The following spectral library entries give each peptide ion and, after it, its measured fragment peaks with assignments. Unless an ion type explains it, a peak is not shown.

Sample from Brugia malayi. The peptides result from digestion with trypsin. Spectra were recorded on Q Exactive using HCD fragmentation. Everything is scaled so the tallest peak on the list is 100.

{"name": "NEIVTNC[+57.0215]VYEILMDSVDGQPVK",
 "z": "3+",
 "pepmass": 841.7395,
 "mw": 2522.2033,
 "peak_list": [[101.07, 24, "Q immonium"], [102.06, 29, "E immonium"], [104.05, 18, "M immonium"], [129.10, 35, "y1-18"], [130.09, 35, "y1-17"], [133.04, 26, "C(cam) immonium"], [136.08, 100, "Y immonium"], [147.11, 57, "y1"], [216.10, 51, "a2"], [226.08, 22, "b2-18"], [244.09, 79, "b2"], [246.18, 13, "y2"], [283.14, 12, "internal-GQP"], [329.18, 10, "a3"], [339.17, 9, "b3-18"], [343.23, 90, "y3"], [357.18, 56, "b3"], [360.16, 8, "internal-LMD"], [374.15, 9, "internal-NC[+57.0215]V"], [376.13, 10, "internal-TNC[+57.0215]"], [456.25, 19, "b4"], [528.31, 33, "y5"], [643.34, 24, "y6"], [742.41, 19, "y7"], [829.44, 21, "y8"], [930.43, 11, "b8"], [944.47, 45, "y9"], [1075.51, 32, "y10"], [1188.59, 15, "y11"], [1222.53, 14, "b10"], [1335.61, 10, "b11"]]}
Confidence in the match: very high

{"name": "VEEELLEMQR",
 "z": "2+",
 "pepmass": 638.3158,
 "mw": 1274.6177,
 "peak_list": [[101.07, 10, "Q immonium"], [102.06, 43, "E immonium"], [104.05, 12, "M immonium"], [112.09, 7, "R-17 immonium"], [158.09, 14, "y1-17"], [175.12, 51, "y1"], [199.18, 12, "internal-LL-28"], [201.12, 100, "a2"], [215.14, 20, "internal-EL-28"], [225.12, 4, "internal-EL-18"], [227.17, 8, "internal-LL"], [229.12, 75, "b2"], [231.10, 19, "internal-EE-28"], [241.08, 35, "internal-EE-18"], [243.13, 28, "internal-EL"], [259.09, 37, "internal-EE"], [260.11, 10, "internal-MQ"], [286.15, 15, "y2-17"], [303.18, 14, "y2"], [354.16, 10, "internal-EEL-18"], [356.22, 7, "internal-ELL"], [358.16, 19, "b3"], [370.12, 15, "internal-EEE-18"], [372.17, 12, "internal-EEL"], [388.13, 12, "internal-EEE"], [417.19, 12, "y3-17"], [434.22, 44, "y3"], [485.26, 4, "internal-EELL"], [487.20, 10, "b4"], [501.22, 6, "internal-EEEL"], [545.25, 5, "y4-18"], [546.23, 4, "y4-17"], [563.26, 66, "y4"], [572.29, 3, "a5"], [600.28, 6, "b5"], [659.32, 4, "y5-17"], [676.34, 75, "y5"], [713.37, 4, "b6"], [789.43, 45, "y6"], [900.46, 5, "y7-18"], [918.47, 31, "y7"], [1029.50, 7, "y8-18"], [1047.51, 65, "y8"], [1176.55, 12, "y9"]]}
Confidence in the match: very high

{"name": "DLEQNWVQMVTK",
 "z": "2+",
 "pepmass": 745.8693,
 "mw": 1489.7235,
 "peak_list": [[101.07, 15, "Q immonium"], [102.05, 14, "E immonium"], [104.05, 4, "M immonium"], [129.10, 21, "y1-18"], [130.09, 13, "y1-17"], [147.11, 19, "y1"], [159.09, 31, "W immonium"], [201.12, 100, "a2"], [229.12, 26, "b2"], [230.15, 7, "y2-18"], [248.16, 24, "y2"], [347.23, 13, "y3"], [358.16, 7, "b3"], [359.17, 7, "internal-VQM"], [414.21, 5, "internal-WVQ"], [478.27, 15, "y4"], [588.31, 4, "y5-18"], [589.30, 7, "y5-17"], [606.32, 13, "y5"], [623.30, 3, "y10-17^2"], [705.39, 25, "y6"], [786.34, 4, "b6"], [891.47, 10, "y7"], [1005.51, 11, "y8"], [1116.55, 4, "y9-17"], [1133.56, 8, "y9"], [1262.60, 3, "y10"], [1263.60, 4, "y10 isotope"]]}
Confidence in the match: very high

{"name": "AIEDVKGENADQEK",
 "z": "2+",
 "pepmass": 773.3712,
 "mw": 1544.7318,
 "peak_list": [[101.07, 6, "Q immonium"], [102.05, 13, "E immonium"], [129.10, 87, "y1-18"], [130.09, 24, "y1-17"], [147.11, 21, "y1"], [157.13, 100, "a2"], [158.09, 6, "internal-NA-28"], [159.08, 3, "internal-GE-28"], [185.13, 41, "b2"], [186.09, 8, "internal-NA"], [187.07, 7, "internal-GE"], [215.14, 4, "internal-IE-28"], [217.08, 4, "internal-ED-28"], [226.08, 3, "internal-EN-18"], [227.07, 10, "internal-ED-18"], [228.17, 3, "internal-VK"], [240.10, 5, "internal-QE-18"], [243.13, 4, "internal-IE"], [244.09, 5, "internal-EN"], [245.08, 17, "internal-ED"], [258.11, 4, "internal-QE"], [258.14, 17, "y2-18"], [276.15, 7, "y2"], [283.10, 4, "internal-GEN-18"], [301.11, 5, "internal-GEN"], [314.17, 3, "b3"], [315.16, 5, "internal-KGE"], [326.13, 4, "internal-EDV-18"], [344.14, 3, "internal-EDV"], [358.16, 7, "internal-IED"], [372.15, 3, "internal-GENA"], [386.20, 11, "y3-18"], [387.19, 18, "y3-17"], [404.21, 10, "y3"], [429.20, 24, "b4"], [500.27, 5, "a5"], [519.24, 8, "y4"], [528.26, 7, "b5"], [559.27, 8, "y10^2"], [590.28, 5, "y5"], [616.79, 3, "y11^2"], [681.31, 12, "y12^2"], [704.32, 8, "y6"], [764.36, 4, "prec-18^2"], [833.37, 3, "y7"], [842.42, 3, "b8"], [872.37, 3, "y8-18"], [890.38, 35, "y8"], [1018.47, 16, "y9"], [1117.54, 5, "y10"], [1142.52, 4, "b11"], [1232.57, 3, "y11"], [1361.61, 4, "y12"]]}
Confidence in the match: very high